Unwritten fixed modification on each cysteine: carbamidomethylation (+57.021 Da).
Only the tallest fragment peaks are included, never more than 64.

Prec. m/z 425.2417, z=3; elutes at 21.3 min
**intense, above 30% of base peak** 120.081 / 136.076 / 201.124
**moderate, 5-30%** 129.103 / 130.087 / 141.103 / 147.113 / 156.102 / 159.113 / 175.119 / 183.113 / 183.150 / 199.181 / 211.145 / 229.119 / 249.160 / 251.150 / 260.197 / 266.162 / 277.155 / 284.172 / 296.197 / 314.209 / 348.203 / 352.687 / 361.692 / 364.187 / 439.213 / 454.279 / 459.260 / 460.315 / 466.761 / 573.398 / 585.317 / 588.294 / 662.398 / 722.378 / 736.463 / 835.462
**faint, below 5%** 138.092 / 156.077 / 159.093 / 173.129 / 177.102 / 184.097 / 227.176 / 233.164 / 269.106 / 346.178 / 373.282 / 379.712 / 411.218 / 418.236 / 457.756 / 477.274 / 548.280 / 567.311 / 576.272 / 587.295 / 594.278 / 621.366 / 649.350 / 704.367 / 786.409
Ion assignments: 129.103 = y1-H2O | 130.087 = y1-NH3 | 147.113 = y1 | 201.124 = a2 | 229.119 = b2 | 266.162 = y2-H2O | 284.172 = y2 | 314.209 = a3 | 348.203 = int. PLH | 361.692 = y6++ | 418.236 = y7++ | 439.213 = int. LHMG | 454.279 = y4 | 466.761 = y8++ | 585.317 = y5 | 649.350 = int. PLHMGL | 722.378 = y6 | 835.462 = y7
ID: DLLPLHMGLHK
ID confidence: 0.99
Monoisotopic mass: 1272.7013 Da; Error: +1.6 ppm; Explained intensity: 44%; Taxon: Homo sapiens; Stretches of unproven order: D1-L2, G8-L9

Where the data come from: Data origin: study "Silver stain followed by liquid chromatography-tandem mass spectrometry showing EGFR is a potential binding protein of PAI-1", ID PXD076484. Sample origin: Homo sapiens. Sample details: strain: Panc-1; material: pancreatic ductal adenocarcinoma cells; treatment: pull-down with bait Flag-PAI-1; extract: anti-Flag immunoprecipitate. Proteins were proteolysed with trypsin. Acquired on Q Exactive Plus with HCD.